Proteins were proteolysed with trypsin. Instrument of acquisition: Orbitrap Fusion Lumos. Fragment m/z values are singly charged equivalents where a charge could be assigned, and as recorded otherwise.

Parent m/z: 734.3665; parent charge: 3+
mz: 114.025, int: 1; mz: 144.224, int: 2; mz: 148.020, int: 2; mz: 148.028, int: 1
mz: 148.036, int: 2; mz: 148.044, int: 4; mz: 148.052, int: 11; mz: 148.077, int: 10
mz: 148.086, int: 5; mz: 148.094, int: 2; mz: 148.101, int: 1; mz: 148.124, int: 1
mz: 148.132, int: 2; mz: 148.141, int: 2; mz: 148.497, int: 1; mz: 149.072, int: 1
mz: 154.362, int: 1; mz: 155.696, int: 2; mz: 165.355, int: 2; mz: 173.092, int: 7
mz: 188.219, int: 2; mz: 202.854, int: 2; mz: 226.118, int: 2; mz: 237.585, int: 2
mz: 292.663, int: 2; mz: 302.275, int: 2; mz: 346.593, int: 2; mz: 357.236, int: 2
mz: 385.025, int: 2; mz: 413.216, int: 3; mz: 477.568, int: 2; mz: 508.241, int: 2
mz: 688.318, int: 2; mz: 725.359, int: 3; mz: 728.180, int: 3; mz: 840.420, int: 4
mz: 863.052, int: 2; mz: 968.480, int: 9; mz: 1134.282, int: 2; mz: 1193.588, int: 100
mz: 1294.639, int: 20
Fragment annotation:
* 226.12 = int PQ
* 1193.59 = y10+
Interpretation: FYSTFSKFVGMSPQQYRK
Chance of being right: 0.60
Also possible: another sequence or form (prob. 0.40)